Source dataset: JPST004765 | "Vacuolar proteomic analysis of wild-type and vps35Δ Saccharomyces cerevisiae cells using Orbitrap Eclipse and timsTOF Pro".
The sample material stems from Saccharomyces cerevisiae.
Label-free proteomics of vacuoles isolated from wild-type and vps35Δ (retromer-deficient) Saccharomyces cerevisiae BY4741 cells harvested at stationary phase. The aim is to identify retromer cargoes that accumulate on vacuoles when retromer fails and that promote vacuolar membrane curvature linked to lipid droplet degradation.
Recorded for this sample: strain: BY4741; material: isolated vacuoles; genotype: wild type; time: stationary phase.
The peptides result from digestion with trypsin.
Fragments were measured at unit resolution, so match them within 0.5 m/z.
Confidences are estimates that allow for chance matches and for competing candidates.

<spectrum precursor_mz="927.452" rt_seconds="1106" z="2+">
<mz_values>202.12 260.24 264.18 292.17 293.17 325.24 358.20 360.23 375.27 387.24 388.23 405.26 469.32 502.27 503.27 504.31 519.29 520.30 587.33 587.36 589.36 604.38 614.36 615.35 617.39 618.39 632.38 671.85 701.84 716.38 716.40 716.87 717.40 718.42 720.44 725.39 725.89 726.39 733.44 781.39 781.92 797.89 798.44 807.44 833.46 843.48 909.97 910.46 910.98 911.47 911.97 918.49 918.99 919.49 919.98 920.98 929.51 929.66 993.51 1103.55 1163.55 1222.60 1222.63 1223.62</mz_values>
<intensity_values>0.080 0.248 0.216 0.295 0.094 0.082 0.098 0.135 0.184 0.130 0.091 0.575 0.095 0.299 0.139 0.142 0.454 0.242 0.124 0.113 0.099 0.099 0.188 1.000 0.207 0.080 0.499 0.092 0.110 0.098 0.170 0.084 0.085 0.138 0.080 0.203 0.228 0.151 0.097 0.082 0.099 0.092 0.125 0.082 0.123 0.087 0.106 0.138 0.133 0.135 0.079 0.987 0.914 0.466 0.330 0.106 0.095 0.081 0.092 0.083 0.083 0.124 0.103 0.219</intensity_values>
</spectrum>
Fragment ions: {"615.35": "b5-NH3+", "918.49": "p-H2O++", "405.26": "b3+", "632.38": "b5+", "519.29": "b4+", "502.27": "b4-NH3+", "292.17": "b2+", "260.24": "y2+", "264.18": "a2+", "617.39": "y5+", "725.39": "y12++", "614.36": "b5-H2O+", "375.27": "y3+", "716.40": "b6-NH3+", "504.31": "y4+", "718.42": "y6+", "387.24": "b3-H2O+", "1222.60": "y10+", "833.46": "y7+", "604.38": "a5+", "781.92": "y13++", "358.20": "y3-NH3+", "733.44": "b6+", "993.51": "y8+", "843.48": "b7-H2O+", "1103.55": "y9-H2O+", "618.39": "y5+ M+1"}
Assignment: QYINLTQC(cam)DTLEDLK 0.99
Intensity explained: 55% | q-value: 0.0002 | Protein match: V-type proton ATPase subunit d (VMA6, P32366) | Protein positions: 29-43 | Order not shown by the fragments: Q1-Y2, L14-K15